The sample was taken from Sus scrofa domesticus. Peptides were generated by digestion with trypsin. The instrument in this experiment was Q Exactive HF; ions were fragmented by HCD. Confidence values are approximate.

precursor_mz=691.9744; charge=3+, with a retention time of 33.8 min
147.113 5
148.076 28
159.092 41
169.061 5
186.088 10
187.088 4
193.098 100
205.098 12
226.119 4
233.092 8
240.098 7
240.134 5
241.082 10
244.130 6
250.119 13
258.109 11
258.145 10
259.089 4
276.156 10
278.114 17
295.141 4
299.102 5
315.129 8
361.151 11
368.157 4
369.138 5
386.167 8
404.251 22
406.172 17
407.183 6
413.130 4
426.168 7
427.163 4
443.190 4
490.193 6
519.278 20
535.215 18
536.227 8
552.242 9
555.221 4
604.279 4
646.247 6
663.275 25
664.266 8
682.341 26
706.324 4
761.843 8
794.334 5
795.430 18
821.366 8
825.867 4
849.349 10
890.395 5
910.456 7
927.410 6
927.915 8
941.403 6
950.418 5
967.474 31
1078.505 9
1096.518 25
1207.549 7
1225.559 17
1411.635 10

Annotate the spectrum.
| m/z | ion |
|---|---|
| 147.113 | y1 +K |
| 276.156 | y2 +E |
| 404.251 | y3 +K |
| 519.278 | y4 +D |
| 682.341 | y5 +Y |
| 795.430 | y6 +L |
| 910.456 | y7 +D |
| 967.474 | y8 +G |
| 1096.518 | y9 +E |
| 1225.559 | y10 +E |
| 1411.635 | y11 +W |
| 706.324 | y11 2+ |
| 927.410 | y15 2+ |
| 278.114 | b2 +(cam)-YG |
| 406.172 | b3 +Q |
| 535.215 | b4 +E |
| 663.275 | b5 +Q |
| 849.349 | b6 +W |
| 258.145 | y2-H2O |
| 1078.505 | y9-H2O |
| 1207.549 | y10-H2O |
| 604.279 | y10-H2O 2+ |
| 761.843 | y12-NH3 2+ |
| 825.867 | y13-H2O 2+ |
| 890.395 | y14-NH3 2+ |
| 646.247 | b5-NH3 |
| 193.098 | a1 |
| 250.119 | a2 |
| 186.088 | GQ internal |
| 240.098 | QE-H2O internal |
| 244.130 | DK internal |
| 258.109 | QE internal |
| 315.129 | GQE internal |
| 368.157 | QEQ-H2O internal |
| 386.167 | QEQ internal |
| 443.190 | GQEQ internal |
| 159.092 | imm. W |
| 927.915 | y15 2+ isotope |

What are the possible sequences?
(cam)-YGQEQWEEGDLYDKEK [90%]

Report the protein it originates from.
Titin (A0A8D0P1X1), residues 1634 to 1649; the same sequence is also encoded elsewhere (other genes: 31).